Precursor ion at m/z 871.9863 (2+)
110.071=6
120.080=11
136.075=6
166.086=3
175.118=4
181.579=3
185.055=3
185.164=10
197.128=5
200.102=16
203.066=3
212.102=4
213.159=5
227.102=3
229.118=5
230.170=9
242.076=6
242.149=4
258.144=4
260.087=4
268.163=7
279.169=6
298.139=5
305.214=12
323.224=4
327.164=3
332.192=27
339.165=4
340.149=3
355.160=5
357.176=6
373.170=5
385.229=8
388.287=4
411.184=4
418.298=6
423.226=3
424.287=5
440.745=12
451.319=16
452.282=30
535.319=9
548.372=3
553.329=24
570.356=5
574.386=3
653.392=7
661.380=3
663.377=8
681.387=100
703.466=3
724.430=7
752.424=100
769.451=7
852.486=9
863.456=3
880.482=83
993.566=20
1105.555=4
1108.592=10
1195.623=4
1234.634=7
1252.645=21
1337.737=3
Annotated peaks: {"120.080": "immonium F", "166.086": "y1", "185.055": "int. DS-H2O", "185.164": "int. LV-CO", "200.102": "int. QA", "203.066": "int. DS", "213.159": "int. LV", "229.118": "int. LD", "242.076": "int. DSG-H2O", "242.149": "int. QL", "258.144": "int. SGL", "260.087": "int. DSG", "279.169": "y2", "305.214": "intact tag", "357.176": "int. QLD", "373.170": "int. LDSG", "424.287": "a1", "452.282": "b1", "535.319": "b2-H2O", "553.329": "b2", "653.392": "a3", "663.377": "b3-H2O", "681.387": "b3", "724.430": "a4", "752.424": "b4", "852.486": "a5", "880.482": "b5", "993.566": "b6", "1108.592": "b7", "1195.623": "b8", "1234.634": "b9-H2O", "1252.645": "b9"}
Possible identities:
#1 (tmtpro)-FTQAQLDSGLVLF	near certain, 99%
Modified residues: a TMTpro tag on the N-terminus
Elemental formula: C75[13C]7H128N16[15N]2O23
Calculated monoisotopic mass: 1741.9575 Da
Mass error: +0.3 ppm
Share of listed intensity explained: 75%
Bond coverage: 11 of 12
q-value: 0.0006
From protein: Chondroitin sulfate proteoglycan 4 (Cspg4, Q8VHY0)
Protein positions: 1539-1551
Protein's organism: Mus musculus
Specificity: one end was not made by the enzyme
Residues the ladder does not order: L10-V11

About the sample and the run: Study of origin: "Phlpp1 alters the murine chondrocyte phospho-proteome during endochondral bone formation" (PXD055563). This sample is of Mus musculus origin. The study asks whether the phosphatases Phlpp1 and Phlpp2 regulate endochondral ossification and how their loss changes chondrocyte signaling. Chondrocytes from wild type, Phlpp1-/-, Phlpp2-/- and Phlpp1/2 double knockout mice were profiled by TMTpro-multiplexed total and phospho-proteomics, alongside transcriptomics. Sample details: material: chondrocytes; extract: total protein (unenriched); fraction: 11. The protein sample was treated with trypsin for digestion. Mass spectrometer used: Orbitrap Fusion Lumos.